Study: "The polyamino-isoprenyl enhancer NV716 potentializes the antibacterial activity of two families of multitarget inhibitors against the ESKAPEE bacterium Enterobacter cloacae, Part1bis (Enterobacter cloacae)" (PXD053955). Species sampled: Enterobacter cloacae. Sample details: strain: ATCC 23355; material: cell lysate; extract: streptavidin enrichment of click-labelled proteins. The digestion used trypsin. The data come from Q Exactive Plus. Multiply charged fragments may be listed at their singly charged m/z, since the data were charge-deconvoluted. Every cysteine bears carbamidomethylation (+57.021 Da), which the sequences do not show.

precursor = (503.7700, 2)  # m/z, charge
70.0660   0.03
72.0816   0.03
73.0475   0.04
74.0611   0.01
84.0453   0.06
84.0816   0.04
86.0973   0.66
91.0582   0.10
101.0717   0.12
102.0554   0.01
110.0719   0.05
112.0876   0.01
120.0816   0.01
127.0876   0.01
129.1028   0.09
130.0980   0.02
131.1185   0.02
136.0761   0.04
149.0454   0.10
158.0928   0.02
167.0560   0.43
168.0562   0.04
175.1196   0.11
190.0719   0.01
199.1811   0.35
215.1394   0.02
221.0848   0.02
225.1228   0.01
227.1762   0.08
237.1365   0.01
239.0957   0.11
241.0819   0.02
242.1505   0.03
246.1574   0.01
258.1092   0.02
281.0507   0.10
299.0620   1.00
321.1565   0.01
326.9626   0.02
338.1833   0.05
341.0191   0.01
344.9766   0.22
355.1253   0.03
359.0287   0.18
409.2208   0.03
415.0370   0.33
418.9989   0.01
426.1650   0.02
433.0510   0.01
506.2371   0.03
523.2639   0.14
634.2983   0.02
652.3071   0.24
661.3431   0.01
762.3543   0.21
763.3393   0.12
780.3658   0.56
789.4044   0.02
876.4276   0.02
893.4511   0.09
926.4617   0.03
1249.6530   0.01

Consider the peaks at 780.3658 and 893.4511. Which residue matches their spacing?
Measured gap 113.0853 versus residue mass 113.0841: a match to leucine or isoleucine (L/I).

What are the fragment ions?
y1 +R 175.12, y2 +Y 338.18, y3 +A 409.22, y4 +N 523.26, y5 +E 652.31, y6 +Q 780.37, y7 +L 893.45, b2 +LL 227.18, y1-NH3 158.09, y2-NH3 321.16, y4-NH3 506.24, y5-H2O 634.30, y6-H2O 762.35, y6-NH3 763.34, y7-NH3 876.43, a2 199.18, int(LQ) 242.15, int(QE) 258.11, imm. E-H2O 84.05, imm. L/I 86.10, imm. Q 101.07, imm. E 102.06, imm. R-NH3 112.09, imm. Y 136.08

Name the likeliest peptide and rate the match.
1. LLQENAYR (99%)

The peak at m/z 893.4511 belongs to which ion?
That's y7 at m/z 893.4511, in other words the last 7 residues (LQENAYR), charge 1+.

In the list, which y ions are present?
y1, y2, y3, y4, y5, y6 and y7.

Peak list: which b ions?
b2.